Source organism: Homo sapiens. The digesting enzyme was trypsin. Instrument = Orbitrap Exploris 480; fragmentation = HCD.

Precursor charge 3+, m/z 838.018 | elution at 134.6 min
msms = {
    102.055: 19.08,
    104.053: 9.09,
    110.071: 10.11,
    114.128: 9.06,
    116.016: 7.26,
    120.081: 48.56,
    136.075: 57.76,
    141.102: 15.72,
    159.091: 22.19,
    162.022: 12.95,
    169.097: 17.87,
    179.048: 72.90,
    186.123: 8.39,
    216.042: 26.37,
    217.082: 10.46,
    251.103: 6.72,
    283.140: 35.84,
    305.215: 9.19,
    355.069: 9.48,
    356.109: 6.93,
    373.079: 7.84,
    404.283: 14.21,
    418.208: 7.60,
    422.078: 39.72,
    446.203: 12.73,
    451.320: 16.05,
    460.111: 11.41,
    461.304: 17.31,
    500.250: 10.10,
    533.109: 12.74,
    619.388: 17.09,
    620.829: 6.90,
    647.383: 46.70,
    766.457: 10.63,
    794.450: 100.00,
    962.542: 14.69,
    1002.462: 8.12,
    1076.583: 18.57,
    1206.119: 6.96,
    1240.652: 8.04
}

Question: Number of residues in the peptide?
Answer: Number of residues: 17.

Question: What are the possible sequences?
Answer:
  (tmtpro)-VGWFPANYVEEDYSEY(ph)C(cam) - very high

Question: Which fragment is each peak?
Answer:
| m/z | ion |
|---|---|
| 102.055 | imm. E |
| 120.081 | imm. F |
| 136.075 | imm. Y |
| 141.102 | int(PA-CO) |
| 159.091 | imm. W |
| 169.097 | int(PA) |
| 179.048 | y1 |
| 216.042 | imm. Y(ph) |
| 217.082 | int(SE) |
| 251.103 | int(YS) |
| 283.140 | int(PAN) |
| 305.215 | intact tag |
| 355.069 | int(EY(ph)-H2O) |
| 373.079 | int(EY(ph)) |
| 404.283 | b1 |
| 422.078 | y2 |
| 446.203 | int(PANY) |
| 460.111 | int(SEY(ph)) |
| 461.304 | b2 |
| 533.109 | y3-H2O |
| 619.388 | a3 |
| 647.383 | b3 |
| 766.457 | a4 |
| 794.450 | b4 |
| 962.542 | b6 |
| 1076.583 | b7 |